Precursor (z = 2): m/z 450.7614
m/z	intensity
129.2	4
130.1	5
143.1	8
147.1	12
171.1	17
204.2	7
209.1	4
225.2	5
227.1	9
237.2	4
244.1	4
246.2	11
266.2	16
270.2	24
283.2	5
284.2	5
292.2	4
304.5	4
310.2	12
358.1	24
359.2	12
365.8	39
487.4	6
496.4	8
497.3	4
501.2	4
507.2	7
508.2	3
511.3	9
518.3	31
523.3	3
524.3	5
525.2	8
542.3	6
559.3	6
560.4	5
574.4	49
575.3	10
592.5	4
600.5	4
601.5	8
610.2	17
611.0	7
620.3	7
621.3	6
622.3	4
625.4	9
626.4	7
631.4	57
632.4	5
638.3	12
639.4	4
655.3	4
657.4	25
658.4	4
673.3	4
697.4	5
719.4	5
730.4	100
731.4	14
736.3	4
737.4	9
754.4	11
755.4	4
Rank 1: AVVLQGEGK
How sure: near certain, 98%
Calculated monoisotopic mass: 899.5076 Da; Precursor mass error: +0.7 ppm; Cleavages seen: 6 of 8; Order not shown by the fragments: A1-V2, G6-E7
Identified fragments:
y1	147.1
y2	204.2
y5	518.3
y6	631.4
y7	730.4
y7 2+	365.8
b2	171.1
b3	270.2
b5	511.3
b7	697.4
b8	754.4
y1-H2O	129.2
y1-NH3	130.1
y5-NH3	501.2
b8-H2O	736.3
b8-NH3	737.4
a2	143.1
y6 M+1	632.4
y7 M+1	731.4
b8 M+1	755.4

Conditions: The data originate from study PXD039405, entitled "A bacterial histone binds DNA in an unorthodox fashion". Sample conditions: organism: Bdellovibrio bacteriovorus; material: cells; extract: sucrose gradient top fraction (soluble cytosolic proteins); method: LTQ Orbitrap Velos, CID, 120 min stepped gradient. Proteins were proteolysed with trypsin. Dissociation method: CID. MS2 resolution: low (0.5 m/z tolerance).